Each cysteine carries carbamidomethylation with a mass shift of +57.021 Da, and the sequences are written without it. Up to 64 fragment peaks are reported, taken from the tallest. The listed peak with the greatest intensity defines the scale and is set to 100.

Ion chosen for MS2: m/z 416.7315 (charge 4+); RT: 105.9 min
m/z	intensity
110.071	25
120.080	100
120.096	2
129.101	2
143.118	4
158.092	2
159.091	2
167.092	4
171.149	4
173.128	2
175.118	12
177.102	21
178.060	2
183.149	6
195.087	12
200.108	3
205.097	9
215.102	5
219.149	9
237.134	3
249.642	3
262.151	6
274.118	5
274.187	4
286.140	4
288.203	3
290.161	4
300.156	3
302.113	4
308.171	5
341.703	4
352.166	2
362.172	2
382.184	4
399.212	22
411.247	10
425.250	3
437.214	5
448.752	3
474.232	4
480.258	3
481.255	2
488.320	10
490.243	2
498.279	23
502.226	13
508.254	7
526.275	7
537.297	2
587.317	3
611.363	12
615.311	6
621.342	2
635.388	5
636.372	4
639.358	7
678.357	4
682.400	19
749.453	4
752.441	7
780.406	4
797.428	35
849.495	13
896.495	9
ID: HGIEALGHPLIDHVR (prob. 0.99)
Intensity explained: 27%
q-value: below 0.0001
Protein match: Acetylornithine aminotransferase (argD, P9WPZ7)
Location: 318-332
Measured neutral mass: 1662.897 Da
Ions assigned:
175.12 → y1
274.19 → y2
411.25 → y3
526.28 → y4
639.36 → y5
752.44 → y6
849.50 → y7
425.25 → y7++
195.09 → b2
308.17 → b3
437.21 → b4
508.25 → b5
621.34 → b6
678.36 → b7
158.09 → y1-NH3
290.16 → b3-H2O
490.24 → b5-H2O
167.09 → a2
480.26 → a5
300.16 → internal-GIE
110.07 → immonium H
Looks chimeric with: FGFVDALVHSR, 3+, precursor 416.56. Ions: b2 205.10, y2 262.15, b3 352.17, y3 399.21, y4 498.28, y5 611.36, y6 682.40, y7 797.43, y8 896.50

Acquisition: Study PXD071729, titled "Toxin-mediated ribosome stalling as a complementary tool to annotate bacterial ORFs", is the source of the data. Source species: Mycobacterium tuberculosis H37Rv. Protein cleavage by trypsin. MS used: Orbitrap Eclipse.